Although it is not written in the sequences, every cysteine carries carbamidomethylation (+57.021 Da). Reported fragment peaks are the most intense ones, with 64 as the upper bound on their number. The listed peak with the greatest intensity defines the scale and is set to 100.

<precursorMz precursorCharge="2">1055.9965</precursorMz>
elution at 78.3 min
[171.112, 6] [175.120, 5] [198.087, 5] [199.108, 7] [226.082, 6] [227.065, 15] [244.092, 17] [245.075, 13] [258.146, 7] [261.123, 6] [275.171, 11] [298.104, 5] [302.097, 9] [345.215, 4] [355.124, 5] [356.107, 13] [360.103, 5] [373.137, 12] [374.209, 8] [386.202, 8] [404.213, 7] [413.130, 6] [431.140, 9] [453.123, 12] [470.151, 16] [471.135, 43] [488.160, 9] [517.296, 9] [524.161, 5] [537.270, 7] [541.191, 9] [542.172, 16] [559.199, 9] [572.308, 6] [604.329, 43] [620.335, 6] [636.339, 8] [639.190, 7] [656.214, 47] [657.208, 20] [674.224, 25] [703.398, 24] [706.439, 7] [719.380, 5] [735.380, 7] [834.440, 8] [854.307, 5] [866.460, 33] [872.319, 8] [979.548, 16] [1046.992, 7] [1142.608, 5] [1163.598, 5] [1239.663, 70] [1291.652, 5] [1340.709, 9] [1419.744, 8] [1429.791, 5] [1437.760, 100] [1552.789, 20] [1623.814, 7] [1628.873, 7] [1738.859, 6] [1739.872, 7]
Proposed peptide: QDEDADPTPYLYVSLEQK (99%)
Monoisotopic mass: 2109.9742 Da | Mass error: +2.0 ppm | Intensity explained: 87% | Bond coverage: 15 of 17 | Residues the ladder does not order: Q1-D2, Q17-K18
Peak annotations: internal PT-CO (171.112), internal PT (199.108), b2-H2O+ (226.082), b2-NH3+ (227.065), b2+ (244.092), internal DE (245.075), y2-NH3+ (258.146), internal PY (261.123), y2+ (275.171), internal DAD (302.097), b3-H2O+ (355.124), b3-NH3+ (356.107), internal DED (360.103), b3+ (373.137), internal PYL (374.209), y3-H2O+ (386.202), y3+ (404.213), internal DEDA (431.140), b4-H2O+ (470.151), b4-NH3+ (471.135), b4+ (488.160), y4+ (517.296), internal PYLY (537.270), b5-H2O+ (541.191), b5-NH3+ (542.172), b5+ (559.199), internal PTPYL (572.308), y5+ (604.329), y10++ (620.335), internal PYLYV (636.339), b6-H2O+ (656.214), b6+ (674.224), y6+ (703.398), y12++ (719.380), b8-H2O+ (854.307), y7+ (866.460), b8+ (872.319), y8+ (979.548), p-H2O++ (1046.992), y9+ (1142.608), y10+ (1239.663), y11+ (1340.709), y12-H2O+ (1419.744), y12+ (1437.760), y13+ (1552.789), y14+ (1623.814), y15+ (1738.859), y15+ iso1 (1739.872)

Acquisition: Sample source (organism): Nasonia vitripennis. The peptides result from digestion with trypsin. Measured on Q Exactive HF.